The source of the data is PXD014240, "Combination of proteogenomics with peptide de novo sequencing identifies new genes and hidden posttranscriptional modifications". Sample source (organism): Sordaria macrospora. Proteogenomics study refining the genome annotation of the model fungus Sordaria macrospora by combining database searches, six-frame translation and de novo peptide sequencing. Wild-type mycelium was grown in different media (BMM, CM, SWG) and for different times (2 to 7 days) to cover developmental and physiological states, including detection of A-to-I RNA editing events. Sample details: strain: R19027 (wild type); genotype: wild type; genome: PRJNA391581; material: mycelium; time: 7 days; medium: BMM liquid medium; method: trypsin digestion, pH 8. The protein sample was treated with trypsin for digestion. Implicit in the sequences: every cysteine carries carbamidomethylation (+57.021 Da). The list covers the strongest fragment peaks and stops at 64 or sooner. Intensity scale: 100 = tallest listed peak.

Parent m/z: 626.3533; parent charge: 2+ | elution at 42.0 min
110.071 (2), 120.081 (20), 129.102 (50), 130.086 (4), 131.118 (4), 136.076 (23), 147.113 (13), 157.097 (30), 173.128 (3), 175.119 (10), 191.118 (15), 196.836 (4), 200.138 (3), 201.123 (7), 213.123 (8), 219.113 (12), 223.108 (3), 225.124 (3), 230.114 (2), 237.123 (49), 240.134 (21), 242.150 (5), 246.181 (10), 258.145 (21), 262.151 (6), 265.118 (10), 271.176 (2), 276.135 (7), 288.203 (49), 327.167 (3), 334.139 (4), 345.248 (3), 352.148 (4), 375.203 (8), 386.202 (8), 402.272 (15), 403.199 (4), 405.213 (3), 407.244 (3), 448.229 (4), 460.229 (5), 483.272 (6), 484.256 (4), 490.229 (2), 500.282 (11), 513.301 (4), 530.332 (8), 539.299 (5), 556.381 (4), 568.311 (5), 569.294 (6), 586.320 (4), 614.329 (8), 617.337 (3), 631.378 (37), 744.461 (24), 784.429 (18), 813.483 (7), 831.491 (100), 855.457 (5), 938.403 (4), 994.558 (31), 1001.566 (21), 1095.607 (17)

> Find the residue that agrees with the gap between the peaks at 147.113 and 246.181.
Gap 99.068: valine (V), residue mass 99.068.

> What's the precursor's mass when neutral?
Evaluating 2 × (m/z − 1.00728) gives 1250.692 Da.

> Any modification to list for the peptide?
Negative.

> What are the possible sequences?
GVTYSLTQGVVK
Certainty: confident, 99%
Other candidates: none found

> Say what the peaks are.
- a2, 129.10
- y1-17, 130.09
- immonium Y, 136.08
- y1, 147.11
- b2, 157.10
- int. VT-28, 173.13
- int. VT, 201.12
- int. TQ, 230.11
- int. TY-28, 237.12
- b3-18, 240.13
- y2, 246.18
- b3, 258.15
- int. TY, 265.12
- int. TYS-18, 334.14
- y3, 345.25
- int. TYS, 352.15
- int. TQGV, 386.20
- y4, 402.27
- b4-18, 403.20
- y8-18(2+), 407.24
- b5-18, 490.23
- y5-17, 513.30
- y5, 530.33
- y10-18(2+), 539.30
- y6, 631.38
- y7, 744.46
- y8-18, 813.48
- y8, 831.49
- y9, 994.56
- y10, 1095.61

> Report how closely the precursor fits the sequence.
Calculation gives m/z 626.3508, hence an error of +4.0 ppm.